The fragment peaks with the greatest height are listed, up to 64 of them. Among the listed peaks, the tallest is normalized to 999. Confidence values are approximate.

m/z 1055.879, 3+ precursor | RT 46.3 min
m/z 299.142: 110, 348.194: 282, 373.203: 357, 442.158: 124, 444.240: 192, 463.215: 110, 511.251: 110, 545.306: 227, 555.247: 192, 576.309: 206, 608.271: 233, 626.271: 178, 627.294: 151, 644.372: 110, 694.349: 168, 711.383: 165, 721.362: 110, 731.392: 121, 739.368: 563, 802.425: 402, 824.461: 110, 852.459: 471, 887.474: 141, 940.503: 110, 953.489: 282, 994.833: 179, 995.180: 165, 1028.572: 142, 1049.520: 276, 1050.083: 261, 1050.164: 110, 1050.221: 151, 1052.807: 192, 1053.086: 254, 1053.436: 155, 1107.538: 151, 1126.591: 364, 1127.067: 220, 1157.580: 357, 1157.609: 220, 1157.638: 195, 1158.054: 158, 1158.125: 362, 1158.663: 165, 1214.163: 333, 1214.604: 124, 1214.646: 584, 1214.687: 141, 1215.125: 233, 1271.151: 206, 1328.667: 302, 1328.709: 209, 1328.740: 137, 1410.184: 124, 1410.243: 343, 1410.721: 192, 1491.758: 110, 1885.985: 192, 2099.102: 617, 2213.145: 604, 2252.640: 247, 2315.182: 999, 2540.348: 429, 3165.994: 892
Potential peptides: {"ALYYDLITNPDIHSTYKELLASVTAPEK": 0.99}
Calculated monoisotopic mass: 3164.6281 Da; Bond coverage: 14 of 27; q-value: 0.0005; Protein match: Pigment epithelium-derived factor (Serpinf1, P97298); Protein positions: 106-133; Residues the ladder does not order: A1-Y3, P10-I12, H13-K17, E18-L20, V23-T24, P26-K28
Peak annotations:
2099.10  y19
2213.15  y20
739.37  b6
852.46  b7
2540.35  y23
802.43  y8
373.20  y3
1214.16  y22++
348.19  b3
953.49  b8
1049.52  b9-H2O
608.27  b5-H2O
1157.61  y21++
1157.64  y11
444.24  y4
555.25  internal LYYD
626.27  b5
1050.22  precursor-NH3+++
887.47  y16++
442.16  internal YYD
731.39  y7
511.25  b4
644.37  y6
721.36  b6-H2O

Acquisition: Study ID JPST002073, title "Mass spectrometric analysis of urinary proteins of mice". The sample originates from Mus musculus. The peptides come from proteins digested with trypsin. The data come from TripleTOF 5600.